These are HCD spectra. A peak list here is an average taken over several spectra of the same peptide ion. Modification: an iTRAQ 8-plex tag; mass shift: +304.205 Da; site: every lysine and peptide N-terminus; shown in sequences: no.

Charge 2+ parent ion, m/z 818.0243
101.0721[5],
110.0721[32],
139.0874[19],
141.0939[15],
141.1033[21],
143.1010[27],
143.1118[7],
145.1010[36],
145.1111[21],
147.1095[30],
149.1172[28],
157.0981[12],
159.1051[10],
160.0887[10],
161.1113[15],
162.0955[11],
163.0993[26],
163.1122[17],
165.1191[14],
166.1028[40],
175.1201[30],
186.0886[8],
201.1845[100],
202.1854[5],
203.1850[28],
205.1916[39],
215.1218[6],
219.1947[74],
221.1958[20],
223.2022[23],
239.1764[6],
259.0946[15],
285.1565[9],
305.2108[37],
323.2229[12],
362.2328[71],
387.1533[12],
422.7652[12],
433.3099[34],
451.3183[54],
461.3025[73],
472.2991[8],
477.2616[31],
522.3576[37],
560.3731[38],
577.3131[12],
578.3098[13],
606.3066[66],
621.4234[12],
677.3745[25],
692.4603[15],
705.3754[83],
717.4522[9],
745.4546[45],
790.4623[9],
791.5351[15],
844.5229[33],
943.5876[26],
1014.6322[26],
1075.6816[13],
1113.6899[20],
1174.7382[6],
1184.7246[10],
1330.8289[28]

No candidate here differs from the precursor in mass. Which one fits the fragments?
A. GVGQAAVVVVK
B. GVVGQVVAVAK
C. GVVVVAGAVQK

Choice B, GVVGQVVAVAK. Matching the b and y ions to the spectrum gives 5 for A, 16 for B and 7 for C.

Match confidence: confident
Peak identities: 461.30 [b2]; 362.23 [b1]; 451.32 [y1]; 745.45 [b5]; 560.37 [b3]; 305.21 [intact tag]; 522.36 [y2]; 433.31 [a2]; 844.52 [b6]; 943.59 [b7]; 1014.63 [b8]; 1113.69 [b9]; 692.46 [y4]; 791.54 [y5]; 1075.68 [y8]; 621.42 [y3]; 1184.72 [b10]; 717.45 [a5]; 285.16 [int. VGQ]; 1174.74 [y9]; 101.07 [imm Q]